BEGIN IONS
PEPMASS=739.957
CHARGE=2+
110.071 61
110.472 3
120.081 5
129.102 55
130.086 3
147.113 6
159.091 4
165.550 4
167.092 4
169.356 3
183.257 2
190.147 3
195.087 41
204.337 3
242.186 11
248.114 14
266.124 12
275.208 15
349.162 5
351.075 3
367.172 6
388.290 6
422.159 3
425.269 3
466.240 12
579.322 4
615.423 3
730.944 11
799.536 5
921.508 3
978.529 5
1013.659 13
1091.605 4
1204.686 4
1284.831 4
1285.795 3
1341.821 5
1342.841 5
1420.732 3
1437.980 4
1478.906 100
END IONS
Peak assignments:
110.071	imm H
129.102	y1-H2O
130.086	y1-NH3
147.113	y1
167.092	a2
195.087	b2
242.186	int LK
248.114	b3-H2O
266.124	b3
275.208	y2
349.162	b4-H2O
367.172	b4
388.290	y3
466.240	b5
579.322	b6
615.423	y6
730.944	p-H2O²⁺
799.536	y8
921.508	b10
978.529	b11
1013.659	y10
1091.605	b12
1204.686	b13
1284.831	y13
1341.821	y14
1478.906	p
Shortlist:
1) HGATVLTALGGILKK (prob. 99%)
Chemical formula: C67H119N19O18
Calculated monoisotopic mass: 1477.8980 Da
Matched intensity: 89%
Bonds covered: 13 of 14

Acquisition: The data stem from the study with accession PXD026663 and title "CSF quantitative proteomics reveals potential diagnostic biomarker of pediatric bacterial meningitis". Sampled organism(s): Homo sapiens. Sample details: material: cerebrospinal fluid. The protease used was trypsin. Acquisition instrument: Q Exactive. These are deconvoluted peaks, so an ion of higher charge, the precursor included, can appear at its 1+ m/z.